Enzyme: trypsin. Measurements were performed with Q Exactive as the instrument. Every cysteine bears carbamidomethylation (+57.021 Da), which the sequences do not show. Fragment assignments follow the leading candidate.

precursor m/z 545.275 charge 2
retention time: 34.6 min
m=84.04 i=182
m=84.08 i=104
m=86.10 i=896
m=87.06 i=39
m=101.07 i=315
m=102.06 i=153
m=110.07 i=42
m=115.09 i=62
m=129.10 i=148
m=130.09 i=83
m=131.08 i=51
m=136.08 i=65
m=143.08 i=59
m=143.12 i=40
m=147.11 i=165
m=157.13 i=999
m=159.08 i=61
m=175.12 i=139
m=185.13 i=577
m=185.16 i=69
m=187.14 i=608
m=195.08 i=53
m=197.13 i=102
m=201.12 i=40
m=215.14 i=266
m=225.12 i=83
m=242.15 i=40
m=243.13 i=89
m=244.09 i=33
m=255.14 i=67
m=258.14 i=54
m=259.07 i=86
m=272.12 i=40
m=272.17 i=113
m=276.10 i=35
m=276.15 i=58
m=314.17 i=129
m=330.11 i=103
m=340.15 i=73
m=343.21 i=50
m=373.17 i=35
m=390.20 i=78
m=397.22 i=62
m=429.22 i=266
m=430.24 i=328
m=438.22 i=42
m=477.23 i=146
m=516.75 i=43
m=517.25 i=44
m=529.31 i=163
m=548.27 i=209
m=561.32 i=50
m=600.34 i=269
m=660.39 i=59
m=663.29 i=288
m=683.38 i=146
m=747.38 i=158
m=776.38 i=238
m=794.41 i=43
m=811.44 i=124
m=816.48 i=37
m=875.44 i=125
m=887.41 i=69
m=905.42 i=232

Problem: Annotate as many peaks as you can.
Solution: imm E-H2O (84.04); imm K-NH3 (84.08); imm L/I (86.10); imm N (87.06); imm E (102.06); y1-H2O (129.10); y1-NH3 (130.09); internal AS-CO (131.08); y1 (147.11); a2 (157.13); internal AS (159.08); b2 (185.13); internal LE-H2O (225.12); internal LE (243.13); internal NE (244.09); y2-H2O (258.14); y2 (276.15); b3 (314.17); y3-NH3 (373.17); y3 (390.20); y4 (477.23); y5 (548.27); y6 (663.29); y7 (776.38); y8-H2O (887.41); y8 (905.42)

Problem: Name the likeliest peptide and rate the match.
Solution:
1) ALELDASNEK | 99%
Likely interfering peptide: TLQM(+15.99)AVSAPR [z=2] - y1 (175.12); b2 (215.14); y2 (272.17); y3 (343.21); y4 (430.24); y5 (529.31); y6 (600.34); y7 (747.38); y8 (875.44)